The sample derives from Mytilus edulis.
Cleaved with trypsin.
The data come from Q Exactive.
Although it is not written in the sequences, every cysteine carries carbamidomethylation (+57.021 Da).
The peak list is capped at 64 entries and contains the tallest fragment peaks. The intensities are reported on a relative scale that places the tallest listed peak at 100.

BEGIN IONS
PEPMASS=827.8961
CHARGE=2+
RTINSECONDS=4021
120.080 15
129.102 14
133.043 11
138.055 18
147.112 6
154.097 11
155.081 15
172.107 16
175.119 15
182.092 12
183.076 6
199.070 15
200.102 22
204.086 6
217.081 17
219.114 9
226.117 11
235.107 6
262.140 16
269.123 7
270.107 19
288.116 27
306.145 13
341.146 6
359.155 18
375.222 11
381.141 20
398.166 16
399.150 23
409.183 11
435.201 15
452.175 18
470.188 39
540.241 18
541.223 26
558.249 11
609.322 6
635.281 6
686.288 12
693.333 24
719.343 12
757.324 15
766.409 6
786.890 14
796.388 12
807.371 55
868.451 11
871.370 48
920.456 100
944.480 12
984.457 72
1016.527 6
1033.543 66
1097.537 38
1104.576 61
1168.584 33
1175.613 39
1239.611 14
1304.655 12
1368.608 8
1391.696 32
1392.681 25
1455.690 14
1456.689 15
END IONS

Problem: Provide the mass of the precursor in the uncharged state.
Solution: 1653.778 Da = 2 × (m/z − 1.00728).

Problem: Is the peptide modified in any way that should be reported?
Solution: Yes, it bears oxidation on M13.

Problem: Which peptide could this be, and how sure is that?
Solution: QASEAAILNANYM[Oxidation]SR, probability 0.99

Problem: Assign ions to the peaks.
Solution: 175.119 is y1 +R, 409.183 is y3 +M[Oxidation]S, 686.288 is y5 +NY, 757.324 is y6 +A, 871.370 is y7 +N, 984.457 is y8 +L, 1097.537 is y9 +I, 1168.584 is y10 +A, 1239.611 is y11 +A, 1455.690 is y13 +SE, 200.102 is b2 +QA, 558.249 is b6, 693.333 is y6-64, 807.371 is y7-64, 920.456 is y8-64, 1033.543 is y9-64, 1104.576 is y10-64, 1175.613 is y11-64, 1304.655 is y12-64, 1391.696 is y13-64, 719.343 is y13-18^2, 182.092 is b2-18, 183.076 is b2-17, 269.123 is b3-18, 270.107 is b3-17, 398.166 is b4-18, 399.150 is b4-17, 470.188 is b5-17, 540.241 is b6-18, 541.223 is b6-17, 766.409 is b8-18, 172.107 is a2, 288.116 is internal ASE, 359.155 is internal ASEA, 1456.689 is y13 13C

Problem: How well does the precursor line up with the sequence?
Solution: Referenced to the computed m/z of 827.8963, the error is -0.3 ppm.